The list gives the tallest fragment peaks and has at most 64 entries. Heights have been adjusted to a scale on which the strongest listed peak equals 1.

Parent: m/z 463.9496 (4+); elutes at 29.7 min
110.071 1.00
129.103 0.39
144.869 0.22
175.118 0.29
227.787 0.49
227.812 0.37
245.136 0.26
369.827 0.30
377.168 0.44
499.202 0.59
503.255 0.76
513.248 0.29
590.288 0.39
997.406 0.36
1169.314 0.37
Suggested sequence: SHRGEGEEDHESPSSGR
Confidence in the match: 90%
Formula: C71H109N27O32; Theoretical neutral mass: 1851.7732 Da; Cleavages seen: 5 of 16; Protein's organism: Mus musculus; Measured neutral mass: 1851.769 Da; Order not shown by the fragments: S1-E7, E8-D9, H10-E11, P13-G16
Fragment annotation: {"175.118": "y_1", "503.255": "y_5", "590.288": "y_6", "377.168": "b_7++", "997.406": "b_9", "499.202": "b_9++", "110.071": "immonium H"}

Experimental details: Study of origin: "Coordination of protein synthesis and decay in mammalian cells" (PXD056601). Species of origin: Mus musculus. The proteins had been digested by trypsin. Instrument: Orbitrap Exploris 480; fragmentation: HCD.